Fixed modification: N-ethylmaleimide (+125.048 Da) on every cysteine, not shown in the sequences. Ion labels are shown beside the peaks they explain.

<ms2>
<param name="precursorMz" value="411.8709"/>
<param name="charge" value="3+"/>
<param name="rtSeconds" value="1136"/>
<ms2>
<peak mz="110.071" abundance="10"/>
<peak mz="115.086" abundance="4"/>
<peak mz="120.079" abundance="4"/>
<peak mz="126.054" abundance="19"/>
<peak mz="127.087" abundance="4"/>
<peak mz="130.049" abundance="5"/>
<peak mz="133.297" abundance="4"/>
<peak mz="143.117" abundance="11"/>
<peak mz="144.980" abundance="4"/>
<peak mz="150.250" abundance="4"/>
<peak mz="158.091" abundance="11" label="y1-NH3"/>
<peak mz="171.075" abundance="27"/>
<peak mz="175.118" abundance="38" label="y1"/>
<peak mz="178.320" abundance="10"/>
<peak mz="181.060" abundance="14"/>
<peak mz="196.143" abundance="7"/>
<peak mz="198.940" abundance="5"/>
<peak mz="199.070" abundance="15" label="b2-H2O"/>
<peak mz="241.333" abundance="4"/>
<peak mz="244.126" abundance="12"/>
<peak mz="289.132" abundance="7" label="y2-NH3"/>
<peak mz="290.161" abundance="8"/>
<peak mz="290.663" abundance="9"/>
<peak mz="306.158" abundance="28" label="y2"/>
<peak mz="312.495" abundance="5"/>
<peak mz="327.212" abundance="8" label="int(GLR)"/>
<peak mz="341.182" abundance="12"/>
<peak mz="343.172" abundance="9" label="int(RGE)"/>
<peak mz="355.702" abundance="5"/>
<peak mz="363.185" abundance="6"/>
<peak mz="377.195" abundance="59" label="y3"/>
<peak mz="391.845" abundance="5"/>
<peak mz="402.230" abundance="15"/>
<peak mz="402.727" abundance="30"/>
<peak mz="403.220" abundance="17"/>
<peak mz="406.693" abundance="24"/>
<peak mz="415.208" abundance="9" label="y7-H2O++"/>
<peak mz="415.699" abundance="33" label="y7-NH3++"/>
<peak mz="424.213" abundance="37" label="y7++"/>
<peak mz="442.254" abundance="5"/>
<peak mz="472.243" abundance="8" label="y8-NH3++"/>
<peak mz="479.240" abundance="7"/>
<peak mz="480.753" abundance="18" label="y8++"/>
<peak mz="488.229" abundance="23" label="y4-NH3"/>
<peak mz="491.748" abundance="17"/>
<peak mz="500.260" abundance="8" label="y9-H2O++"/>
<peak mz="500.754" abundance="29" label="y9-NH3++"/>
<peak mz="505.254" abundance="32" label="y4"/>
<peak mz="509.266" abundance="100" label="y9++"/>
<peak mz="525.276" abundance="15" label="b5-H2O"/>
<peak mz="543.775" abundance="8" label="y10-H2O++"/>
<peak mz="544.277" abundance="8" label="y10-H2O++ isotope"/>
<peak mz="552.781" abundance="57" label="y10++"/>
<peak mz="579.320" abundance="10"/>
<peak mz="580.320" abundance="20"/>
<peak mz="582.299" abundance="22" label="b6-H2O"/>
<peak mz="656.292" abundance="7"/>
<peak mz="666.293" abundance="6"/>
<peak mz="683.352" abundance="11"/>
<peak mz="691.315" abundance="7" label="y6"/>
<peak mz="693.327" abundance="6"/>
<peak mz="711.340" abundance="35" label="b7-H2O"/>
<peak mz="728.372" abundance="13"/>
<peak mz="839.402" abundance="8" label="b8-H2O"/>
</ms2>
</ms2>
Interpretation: ESGLRGEQAMR - 99%
PTMs: none | Mass error: -1.9 ppm | Backbone bonds with an ion: 9 of 10 | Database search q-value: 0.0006 | Order taken from the database: G6-E7

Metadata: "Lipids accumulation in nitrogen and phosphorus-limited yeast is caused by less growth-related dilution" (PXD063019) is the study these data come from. The study's record names Yarrowia lipolytica and Rhodotorula toruloides. The sample was digested using trypsin. Fragmentation: HCD.